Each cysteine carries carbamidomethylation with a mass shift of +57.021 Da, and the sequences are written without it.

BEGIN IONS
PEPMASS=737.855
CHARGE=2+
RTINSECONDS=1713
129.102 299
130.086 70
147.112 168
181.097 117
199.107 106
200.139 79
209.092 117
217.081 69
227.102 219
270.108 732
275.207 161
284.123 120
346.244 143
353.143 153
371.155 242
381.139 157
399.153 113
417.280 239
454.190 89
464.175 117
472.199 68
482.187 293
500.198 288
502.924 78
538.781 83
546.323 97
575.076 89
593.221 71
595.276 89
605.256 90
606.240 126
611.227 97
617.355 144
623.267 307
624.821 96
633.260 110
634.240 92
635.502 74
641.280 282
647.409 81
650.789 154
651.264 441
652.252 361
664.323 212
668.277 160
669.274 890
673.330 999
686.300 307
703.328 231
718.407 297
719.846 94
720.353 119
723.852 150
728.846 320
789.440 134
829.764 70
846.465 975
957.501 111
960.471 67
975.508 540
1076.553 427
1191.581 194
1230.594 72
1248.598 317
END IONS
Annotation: y1+ +K at 147.112; y2+ +K at 275.207; y3+ +A at 346.244; y4+ +A at 417.280; y5+ +E at 546.323; y6+ +A at 617.355; y7+ +T at 718.407; y8+ +A at 789.440; y9+ +G at 846.465; y10+ +E at 975.508; y11+ +T at 1076.553; y11++ at 538.781; y12+ +D at 1191.581; y13+ +G at 1248.598; y14++ +P at 673.330; b2+ +T(fo)P at 227.102; b3+ +G at 284.123; b4+ +D at 399.153; b5+ +T at 500.198; y1-H2O+ at 129.102; y1-NH3+ at 130.086; y10-H2O+ at 957.501; y13-H2O+ at 1230.594; y14-H2O++ at 664.323; b2-H2O+ at 209.092; b4-H2O+ at 381.139; b5-H2O+ at 482.187; b6-H2O+ at 611.227; a2+ at 199.107; a4+ at 371.155; a5+ at 472.199; precursor-H2O++ at 728.846; internal AK at 200.139; internal DT at 217.081; internal PGD at 270.108
First choice: T(fo)PGDTEGATAEAAKK
Match confidence: low, 50%
Could also be: (fo)-TPGDTEGATAEAAKK (low, 40%)
The doubt is over which residue is modified.
Source protein: Cortactin-binding protein 2 (Cttnbp2, B9EJA2) | Location: 15-29 | Taxon: Mus musculus

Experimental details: The study's record names Mus musculus and Rattus norvegicus. Recorded for this sample: material: brain plasma membrane-enriched fraction; genotype: TRPC1 knockout; treatment: affinity purification with anti-TRPC1 antibodies (1A+1B); extract: solubilised in ComplexioLyte CL-91. Proteins were cut into peptides with trypsin.